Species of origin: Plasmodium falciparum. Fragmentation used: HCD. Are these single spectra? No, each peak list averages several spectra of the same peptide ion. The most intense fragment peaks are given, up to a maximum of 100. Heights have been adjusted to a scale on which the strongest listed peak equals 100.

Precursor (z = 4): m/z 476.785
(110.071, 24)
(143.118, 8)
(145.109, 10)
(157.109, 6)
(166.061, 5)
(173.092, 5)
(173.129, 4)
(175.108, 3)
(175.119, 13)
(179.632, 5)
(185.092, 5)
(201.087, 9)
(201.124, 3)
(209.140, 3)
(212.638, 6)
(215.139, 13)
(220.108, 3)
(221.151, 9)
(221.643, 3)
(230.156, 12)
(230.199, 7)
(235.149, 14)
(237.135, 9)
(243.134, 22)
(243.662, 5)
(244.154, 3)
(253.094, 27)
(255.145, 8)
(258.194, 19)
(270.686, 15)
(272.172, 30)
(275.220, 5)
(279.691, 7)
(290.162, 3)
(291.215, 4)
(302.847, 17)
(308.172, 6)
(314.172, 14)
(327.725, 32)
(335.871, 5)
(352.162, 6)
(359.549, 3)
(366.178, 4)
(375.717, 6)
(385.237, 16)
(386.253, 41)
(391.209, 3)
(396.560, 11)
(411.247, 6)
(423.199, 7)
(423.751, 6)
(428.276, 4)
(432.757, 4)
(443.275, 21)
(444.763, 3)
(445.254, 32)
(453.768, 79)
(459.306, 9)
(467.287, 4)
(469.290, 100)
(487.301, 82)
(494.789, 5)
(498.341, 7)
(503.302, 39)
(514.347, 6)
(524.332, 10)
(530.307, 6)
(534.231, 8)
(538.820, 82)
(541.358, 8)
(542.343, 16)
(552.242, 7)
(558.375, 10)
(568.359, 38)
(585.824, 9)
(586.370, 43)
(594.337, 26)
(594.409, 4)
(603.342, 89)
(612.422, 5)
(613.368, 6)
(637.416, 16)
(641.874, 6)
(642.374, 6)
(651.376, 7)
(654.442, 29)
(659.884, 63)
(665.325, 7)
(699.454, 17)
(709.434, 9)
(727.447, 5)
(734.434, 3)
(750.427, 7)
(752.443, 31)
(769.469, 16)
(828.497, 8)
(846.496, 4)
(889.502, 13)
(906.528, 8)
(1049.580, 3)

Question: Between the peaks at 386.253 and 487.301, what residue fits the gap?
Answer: The gap amounts to 101.048; the matching residue is threonine (T) at residue mass 101.048.

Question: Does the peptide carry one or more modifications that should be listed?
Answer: Yes, it is modified: an iTRAQ 4-plex tag on the N-terminus.

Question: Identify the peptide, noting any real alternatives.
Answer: (itraq4)-LQTVLEAVHDLLRPR - 99%

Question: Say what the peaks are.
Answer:
* 110.071 = H immonium
* 145.109 = cleaved tag
* 157.109 = y1-H2O
* 173.092 = EA-CO internal
* 173.129 = TV-CO internal
* 175.119 = y1
* 201.087 = EA internal
* 201.124 = TV internal
* 209.140 = VH-CO internal
* 215.139 = LE-CO internal
* 230.199 = a1
* 237.135 = VH internal
* 243.134 = LE internal
* 253.094 = HD internal
* 255.145 = y2-NH3
* 258.194 = b1
* 272.172 = y2
* 302.847 = y7+++
* 308.172 = AVH internal
* 314.172 = LEA internal
* 327.725 = y5++
* 335.871 = y8+++
* 352.162 = VHD internal
* 359.549 = y9+++
* 366.178 = HDL internal
* 385.237 = y6++
* 386.253 = b2
* 411.247 = y3-NH3
* 423.199 = AVHD internal
* 428.276 = y3
* 444.763 = y7-H2O++
* 445.254 = y7-NH3++
* 453.768 = y7++
* 459.306 = a3
* 469.290 = b3-H2O
* 487.301 = b3
* 494.789 = y8-NH3++
* 503.302 = y8++
* 524.332 = y4-NH3
* 530.307 = y9-NH3++
* 538.820 = y9++
* 541.358 = y4
* 558.375 = a4
* 568.359 = b4-H2O
* 586.370 = b4
* 594.337 = y10-H2O++
* 603.342 = y10++
* 637.416 = y5-NH3
* 651.376 = y11-NH3++
* 654.442 = y5
* 659.884 = y11++
* 699.454 = b5
* 752.443 = y6-NH3
* 769.469 = y6
* 828.497 = b6
* 889.502 = y7-NH3
* 906.528 = y7

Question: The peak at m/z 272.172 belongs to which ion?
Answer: It is y2 at m/z 272.172: the last 2 residues (PR), charge 1+.

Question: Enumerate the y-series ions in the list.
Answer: y1, y2, y3, y4, y5, y6, y7, y8, y9, y10 and y11.

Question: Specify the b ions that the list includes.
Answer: b1, b2, b3, b4, b5 and b6.